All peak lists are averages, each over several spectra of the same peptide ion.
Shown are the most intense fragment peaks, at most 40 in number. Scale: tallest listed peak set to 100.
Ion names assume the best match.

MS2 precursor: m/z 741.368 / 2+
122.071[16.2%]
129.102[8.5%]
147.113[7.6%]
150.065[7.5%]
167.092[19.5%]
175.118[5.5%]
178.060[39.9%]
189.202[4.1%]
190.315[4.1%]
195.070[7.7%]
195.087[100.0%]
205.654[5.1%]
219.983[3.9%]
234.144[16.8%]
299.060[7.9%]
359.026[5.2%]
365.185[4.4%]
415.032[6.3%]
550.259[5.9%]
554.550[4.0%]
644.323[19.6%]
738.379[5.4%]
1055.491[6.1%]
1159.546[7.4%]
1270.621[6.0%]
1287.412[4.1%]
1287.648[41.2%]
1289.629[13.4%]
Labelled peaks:
mz,ion
147.113,y1
234.144,y2
365.185,y3
550.259,y5
1287.648,y12
644.323,y12 2+
195.087,b2
129.102,y1-H2O
1270.621,y12-NH3
167.092,a2
Top hit: GHPGAQIRDNAMSK
Confidence in the match: 90%
Calculated mass: 1480.7205 Da; Source protein: Phosphomethylpyrimidine synthase (thiC, P30136); Location: 529-542

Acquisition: The sample derives from Escherichia coli. Fragmentation was done with HCD.